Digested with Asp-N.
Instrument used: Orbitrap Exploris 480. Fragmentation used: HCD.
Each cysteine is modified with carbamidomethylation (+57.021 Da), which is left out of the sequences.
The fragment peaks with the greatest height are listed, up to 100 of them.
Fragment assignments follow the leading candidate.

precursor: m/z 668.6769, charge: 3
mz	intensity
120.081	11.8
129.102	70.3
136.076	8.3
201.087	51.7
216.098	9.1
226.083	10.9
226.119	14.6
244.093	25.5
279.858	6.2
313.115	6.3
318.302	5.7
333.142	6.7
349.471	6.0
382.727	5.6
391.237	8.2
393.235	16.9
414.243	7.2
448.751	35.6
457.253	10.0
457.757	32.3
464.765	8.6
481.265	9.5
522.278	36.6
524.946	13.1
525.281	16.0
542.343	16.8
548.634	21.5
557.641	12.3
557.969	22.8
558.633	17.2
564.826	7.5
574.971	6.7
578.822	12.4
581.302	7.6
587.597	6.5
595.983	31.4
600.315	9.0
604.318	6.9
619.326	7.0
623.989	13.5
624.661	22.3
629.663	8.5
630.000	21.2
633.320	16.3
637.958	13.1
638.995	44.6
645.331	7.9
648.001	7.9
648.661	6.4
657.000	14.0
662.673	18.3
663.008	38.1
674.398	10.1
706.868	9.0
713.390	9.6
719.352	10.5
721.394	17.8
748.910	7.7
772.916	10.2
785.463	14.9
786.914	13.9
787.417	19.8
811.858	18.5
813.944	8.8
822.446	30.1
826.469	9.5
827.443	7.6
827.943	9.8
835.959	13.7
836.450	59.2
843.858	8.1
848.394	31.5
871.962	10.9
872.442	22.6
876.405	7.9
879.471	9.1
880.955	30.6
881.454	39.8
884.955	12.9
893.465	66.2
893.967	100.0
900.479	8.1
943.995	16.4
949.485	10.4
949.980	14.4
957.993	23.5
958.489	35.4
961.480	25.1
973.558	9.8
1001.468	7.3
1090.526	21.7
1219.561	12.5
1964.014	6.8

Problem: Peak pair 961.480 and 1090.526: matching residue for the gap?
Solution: The observed gap, 129.046, agrees with the residue mass of glutamate (E), 129.043.

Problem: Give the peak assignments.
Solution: 333.142 = y(3) +NEA | 719.352 = y(6) +RMV | 848.394 = y(7) +E | 961.480 = y(8) +I | 1090.526 = y(9) +E | 1219.561 = y(10) +E | 880.955 = y(15)^2 | 457.253 = b(4) | 785.463 = b(7) +LSK | 393.235 = b(7)^2 | 457.757 = b(8)^2 +E | 522.278 = b(9)^2 +E | 578.822 = b(10)^2 +I | 721.394 = b(12)^2 +ER | 786.914 = b(13)^2 +M | 836.450 = b(14)^2 +V | 893.465 = b(15)^2 +N | 957.993 = b(16)^2 +E | 201.087 = y(2)-18 | 872.442 = y(15)-17^2 | 226.119 = b(2)-18 | 448.751 = b(8)-18^2 | 827.443 = b(14)-18^2 | 827.943 = b(14)-17^2 | 884.955 = b(15)-17^2 | 949.485 = b(16)-17^2 | 662.673 = parent-18^3 | 663.008 = parent-17^3 | 216.098 = int. NE-28 | 226.083 = int. NE-18 | 244.093 = int. NE | 787.417 = b(13)^2 M+1 | 881.454 = y(15)^2 M+1 | 893.967 = b(15)^2 M+1 | 949.980 = b(16)-17^2 M+1 | 958.489 = b(16)^2 M+1

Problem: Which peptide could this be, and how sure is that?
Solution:
  DKGRLSKEEIERMVNEA - firm, 98%

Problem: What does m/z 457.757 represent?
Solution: The signal at m/z 457.757 corresponds to b(8)^2, namely the first 8 residues (DKGRLSKE), charge 2+.

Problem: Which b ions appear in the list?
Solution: b4, b7, b8, b9, b10, b12, b13, b14, b15 and b16.

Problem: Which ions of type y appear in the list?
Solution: y3, y6, y7, y8, y9, y10 and y15.